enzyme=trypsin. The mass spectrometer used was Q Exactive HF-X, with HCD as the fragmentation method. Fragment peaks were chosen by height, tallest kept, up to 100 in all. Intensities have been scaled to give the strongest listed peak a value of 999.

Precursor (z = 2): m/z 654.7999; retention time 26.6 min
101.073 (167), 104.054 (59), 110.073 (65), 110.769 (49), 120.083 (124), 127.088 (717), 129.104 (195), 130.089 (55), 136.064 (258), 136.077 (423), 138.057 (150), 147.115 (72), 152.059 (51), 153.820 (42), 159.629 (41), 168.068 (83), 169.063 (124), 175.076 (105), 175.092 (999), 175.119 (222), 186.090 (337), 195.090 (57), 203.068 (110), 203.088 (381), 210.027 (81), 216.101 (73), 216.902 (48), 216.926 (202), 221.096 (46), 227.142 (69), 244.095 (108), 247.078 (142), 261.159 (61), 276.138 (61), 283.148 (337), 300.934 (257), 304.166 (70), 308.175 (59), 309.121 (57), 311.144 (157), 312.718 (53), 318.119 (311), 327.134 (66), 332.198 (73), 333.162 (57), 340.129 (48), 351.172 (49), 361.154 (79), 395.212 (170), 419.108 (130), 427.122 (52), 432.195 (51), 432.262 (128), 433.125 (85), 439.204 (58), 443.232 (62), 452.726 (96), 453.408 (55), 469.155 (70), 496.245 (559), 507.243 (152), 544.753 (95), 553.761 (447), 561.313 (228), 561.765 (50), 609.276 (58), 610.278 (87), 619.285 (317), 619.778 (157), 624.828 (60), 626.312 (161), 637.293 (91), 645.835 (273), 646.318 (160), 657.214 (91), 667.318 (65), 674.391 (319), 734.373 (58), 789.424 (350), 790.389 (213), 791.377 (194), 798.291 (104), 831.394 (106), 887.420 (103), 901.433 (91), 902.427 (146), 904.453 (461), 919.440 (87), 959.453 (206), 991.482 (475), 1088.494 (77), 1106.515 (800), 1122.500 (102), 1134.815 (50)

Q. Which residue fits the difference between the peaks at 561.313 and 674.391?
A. Subtraction gives 113.078, which matches the residue mass of leucine or isoleucine (L/I) (113.084).

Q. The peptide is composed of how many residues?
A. 11 residues.

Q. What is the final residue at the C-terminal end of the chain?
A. That is arginine (R).

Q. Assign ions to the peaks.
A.
- 175.119: y1
- 304.166: y2
- 432.262: y3
- 561.313: y4
- 674.391: y5
- 789.424: y6
- 395.212: y6^2
- 904.453: y7
- 452.726: y7^2
- 991.482: y8
- 496.245: y8^2
- 1106.515: y9
- 553.761: y9^2
- 619.285: y10^2
- 203.088: b2
- 318.119: b3
- 887.420: y7-17
- 1088.494: y9-18
- 544.753: y9-18^2
- 610.278: y10-18^2
- 175.092: a2
- 433.125: internal DSN[Deamidated]D
- 104.054: immonium M

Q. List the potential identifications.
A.
1. AMDSN[Deamidated]DIEKER [confident]

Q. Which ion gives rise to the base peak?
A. Peak at m/z 175.092, assigned a2: the first 2 residues (AM), charge 1+, minus CO.

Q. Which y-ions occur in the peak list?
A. y1, y2, y3, y4, y5, y6, y7, y8, y9 and y10.

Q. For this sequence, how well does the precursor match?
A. Error +14.4 ppm vs. calculated m/z 654.7904.